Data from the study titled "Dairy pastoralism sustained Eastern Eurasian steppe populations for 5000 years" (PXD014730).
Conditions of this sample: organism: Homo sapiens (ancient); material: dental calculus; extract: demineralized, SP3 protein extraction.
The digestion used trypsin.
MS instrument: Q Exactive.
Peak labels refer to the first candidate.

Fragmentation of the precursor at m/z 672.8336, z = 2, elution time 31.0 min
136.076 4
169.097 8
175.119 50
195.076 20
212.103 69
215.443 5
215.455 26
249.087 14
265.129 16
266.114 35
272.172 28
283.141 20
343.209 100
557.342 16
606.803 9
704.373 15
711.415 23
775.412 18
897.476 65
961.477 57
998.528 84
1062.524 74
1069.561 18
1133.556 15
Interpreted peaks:
ion	m/z
y3	343.209
y10-CH4SO	998.528
y10	1062.524
b2	212.103
y9-CH4SO	897.476
y9	961.477
y1	175.119
b3-NH3	266.114
y7-CH4SO	711.415
b3	283.141
b2-NH3	195.076
y7	775.412
y11-CH4SO	1069.561
y5	557.342
b3-H2O	265.129
y6	704.373
y11	1133.556
y12-H2O++	606.803
int PA	169.097
Best match: NPATGEAM(ox)TIPAR (very strong, 99%)
Elemental formula: C55H93N17O20S | Precursor mass error: +1.7 ppm | Share of listed intensity explained: 90% | Bond coverage: 8 of 12 | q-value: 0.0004 | Measured neutral mass: 1343.653 Da | Residues the ladder does not order: N1-P2, G5-E6, T9-I10, P11-A12